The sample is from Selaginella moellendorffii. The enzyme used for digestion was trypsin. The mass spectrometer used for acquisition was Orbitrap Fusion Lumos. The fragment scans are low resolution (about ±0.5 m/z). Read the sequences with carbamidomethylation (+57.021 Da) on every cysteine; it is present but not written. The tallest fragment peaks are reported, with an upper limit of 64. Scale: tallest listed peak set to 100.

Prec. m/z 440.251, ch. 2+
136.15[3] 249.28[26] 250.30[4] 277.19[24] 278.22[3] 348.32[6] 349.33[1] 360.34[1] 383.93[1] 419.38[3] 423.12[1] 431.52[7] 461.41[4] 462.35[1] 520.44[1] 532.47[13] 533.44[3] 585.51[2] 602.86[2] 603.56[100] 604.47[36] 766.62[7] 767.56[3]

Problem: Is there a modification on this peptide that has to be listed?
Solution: The answer is no.

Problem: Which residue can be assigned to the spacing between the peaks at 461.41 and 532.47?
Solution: It works out to 71.06, which fits alanine (A) (residue mass 71.04).

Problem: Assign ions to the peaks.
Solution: 136.15 imm(Y) | 249.28 a2 | 277.19 b2 | 348.32 b3 | 360.34 y3 | 419.38 b4 | 431.52 precursor-18^2 | 461.41 y4 | 462.35 y4 M+1 | 520.44 b5 | 532.47 y5 | 533.44 y5 M+1 | 585.51 y6-18 | 603.56 y6 | 604.47 y6 M+1 | 766.62 y7 | 767.56 y7 M+1

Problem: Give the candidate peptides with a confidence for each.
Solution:
- LYAATVNK 99%